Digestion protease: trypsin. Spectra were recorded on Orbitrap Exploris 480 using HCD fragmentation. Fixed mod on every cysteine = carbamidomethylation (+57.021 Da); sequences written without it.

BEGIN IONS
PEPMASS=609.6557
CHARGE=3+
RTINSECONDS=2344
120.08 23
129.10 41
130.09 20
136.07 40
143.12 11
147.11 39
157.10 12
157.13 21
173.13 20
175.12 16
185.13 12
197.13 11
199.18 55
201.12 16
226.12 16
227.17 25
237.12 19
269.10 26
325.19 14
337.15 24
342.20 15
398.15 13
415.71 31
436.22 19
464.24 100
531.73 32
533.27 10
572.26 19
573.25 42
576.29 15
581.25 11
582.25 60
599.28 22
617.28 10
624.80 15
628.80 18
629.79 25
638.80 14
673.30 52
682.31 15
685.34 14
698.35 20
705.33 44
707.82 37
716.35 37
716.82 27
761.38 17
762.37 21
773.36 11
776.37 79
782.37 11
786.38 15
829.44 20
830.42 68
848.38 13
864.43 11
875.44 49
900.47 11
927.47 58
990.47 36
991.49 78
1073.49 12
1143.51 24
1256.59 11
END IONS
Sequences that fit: {"VGVTTLIASHDQDLMAR": "fairly high, 90%"}
Mods: none
Error: +5.3 ppm
Share of listed intensity explained: 13%
Cleavages seen: 8 of 16
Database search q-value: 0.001
Order not shown by the fragments: A8-H10, D11-A16
Annotation: {"175.12": "y1+", "848.38": "y7+", "1143.51": "y10+", "572.26": "y10++", "1256.59": "y11+", "628.80": "y11++", "685.34": "y12++", "786.38": "y14++", "864.43": "y16++", "157.10": "b2+", "716.35": "y6-NH3+", "129.10": "a2+"}